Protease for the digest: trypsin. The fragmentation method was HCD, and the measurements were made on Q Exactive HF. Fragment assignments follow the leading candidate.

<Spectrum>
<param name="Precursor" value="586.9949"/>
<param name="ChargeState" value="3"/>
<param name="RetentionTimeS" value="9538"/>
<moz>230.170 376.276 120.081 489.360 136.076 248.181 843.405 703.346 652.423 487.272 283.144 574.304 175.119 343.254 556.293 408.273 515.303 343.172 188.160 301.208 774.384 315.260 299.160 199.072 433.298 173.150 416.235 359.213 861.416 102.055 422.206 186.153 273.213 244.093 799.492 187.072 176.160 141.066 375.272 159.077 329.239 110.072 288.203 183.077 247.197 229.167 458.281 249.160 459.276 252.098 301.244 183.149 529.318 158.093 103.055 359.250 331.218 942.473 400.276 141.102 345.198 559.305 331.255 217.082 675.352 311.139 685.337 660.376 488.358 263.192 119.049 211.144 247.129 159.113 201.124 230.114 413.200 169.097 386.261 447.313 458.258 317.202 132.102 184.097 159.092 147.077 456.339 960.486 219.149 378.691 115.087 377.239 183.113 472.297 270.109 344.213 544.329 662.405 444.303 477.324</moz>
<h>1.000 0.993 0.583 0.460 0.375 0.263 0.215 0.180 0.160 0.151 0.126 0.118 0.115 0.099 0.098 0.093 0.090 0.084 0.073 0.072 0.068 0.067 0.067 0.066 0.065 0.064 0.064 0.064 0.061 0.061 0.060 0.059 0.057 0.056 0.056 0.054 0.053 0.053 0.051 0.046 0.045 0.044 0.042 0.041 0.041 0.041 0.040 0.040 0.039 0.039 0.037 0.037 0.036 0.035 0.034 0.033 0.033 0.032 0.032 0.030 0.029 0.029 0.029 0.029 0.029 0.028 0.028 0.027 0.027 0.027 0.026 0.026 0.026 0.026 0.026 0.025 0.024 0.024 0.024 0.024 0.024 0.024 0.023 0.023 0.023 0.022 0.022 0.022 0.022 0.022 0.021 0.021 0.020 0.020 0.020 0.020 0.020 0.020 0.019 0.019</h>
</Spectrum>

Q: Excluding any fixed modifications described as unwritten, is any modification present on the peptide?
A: Affirmative: a TMT 6/10/11-plex tag on the N-terminus and a TMT 6/10/11-plex tag on K12.

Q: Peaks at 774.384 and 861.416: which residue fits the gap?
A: The gap equals 87.032 and corresponds to serine (S), which has a residue mass of 87.032.

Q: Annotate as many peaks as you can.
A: E immonium 102.055, F immonium 120.081, Y immonium 136.076, int. AS-18 141.066, int. AS 159.077, int. SE-18 199.072, int. SE 217.082, intact tag 230.170, int. FY-28 283.144, int. FY 311.139, a1 331.218, b1 359.213, y1-17 359.250, y1 376.276, b2 416.235, a3 459.276, b3 487.272, y2 489.360, b4-18 556.293, b4 574.304, y3 652.423, a5 675.352, b5-18 685.337, b5 703.346, b6 774.384, y4 799.492, b7-18 843.405, b7 861.416, b8-18 942.473, b8 960.486

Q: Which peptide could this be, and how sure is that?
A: (tmt)-EGASEASVFYLK(tmt) - 99%

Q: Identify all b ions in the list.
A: b1, b2, b3, b4, b5, b6, b7 and b8.

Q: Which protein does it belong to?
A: 14-3-3 protein (EMIHUDRAFT_434842, R1F396), residues 115 to 126; number of other genes with the same peptide: 1.

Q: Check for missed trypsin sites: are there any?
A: No site was missed.